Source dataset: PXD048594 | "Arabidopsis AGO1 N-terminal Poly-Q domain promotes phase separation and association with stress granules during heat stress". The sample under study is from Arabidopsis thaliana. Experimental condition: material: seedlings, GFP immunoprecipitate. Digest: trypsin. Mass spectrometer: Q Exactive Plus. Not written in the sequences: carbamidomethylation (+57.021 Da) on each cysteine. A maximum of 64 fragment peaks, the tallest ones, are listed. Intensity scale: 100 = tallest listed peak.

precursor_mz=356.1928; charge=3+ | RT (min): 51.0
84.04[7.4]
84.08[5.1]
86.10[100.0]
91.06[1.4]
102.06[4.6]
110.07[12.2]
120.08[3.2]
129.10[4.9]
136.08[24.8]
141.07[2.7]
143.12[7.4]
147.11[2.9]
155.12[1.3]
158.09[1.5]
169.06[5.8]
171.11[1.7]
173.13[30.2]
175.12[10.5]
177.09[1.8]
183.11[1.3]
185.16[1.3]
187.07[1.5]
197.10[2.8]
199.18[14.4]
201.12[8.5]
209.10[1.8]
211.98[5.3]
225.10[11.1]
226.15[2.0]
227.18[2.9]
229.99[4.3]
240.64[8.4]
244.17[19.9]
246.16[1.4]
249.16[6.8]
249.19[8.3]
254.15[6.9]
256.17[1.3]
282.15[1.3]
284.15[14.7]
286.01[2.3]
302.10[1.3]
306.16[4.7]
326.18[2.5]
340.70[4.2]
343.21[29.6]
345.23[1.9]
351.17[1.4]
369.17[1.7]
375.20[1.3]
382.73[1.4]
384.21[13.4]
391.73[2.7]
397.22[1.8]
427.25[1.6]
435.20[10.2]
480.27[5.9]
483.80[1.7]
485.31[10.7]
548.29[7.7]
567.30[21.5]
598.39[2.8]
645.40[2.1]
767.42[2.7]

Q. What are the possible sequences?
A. EGISISHPAR
Probability correct: 99%

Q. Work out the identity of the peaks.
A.
86.10,imm. L/I
173.13,internal IS-CO
343.21,y3+
567.30,y5+
284.15,y5++
384.21,y7++
110.07,imm. H
225.10,internal SH
175.12,y1+
201.12,internal IS
240.64,y4++
143.12,internal GI-CO
84.04,imm. E-H2O
480.27,y4+
169.06,b2-H2O+
102.06,a1+
340.70,y6++
197.10,internal SH-CO
767.42,y7+
326.18,y3-NH3+
171.11,internal GI
158.09,y1-NH3+
187.07,b2+
246.16,y2+
282.15,b3-H2O+
375.20,y7-H2O++
183.11,internal IS-H2O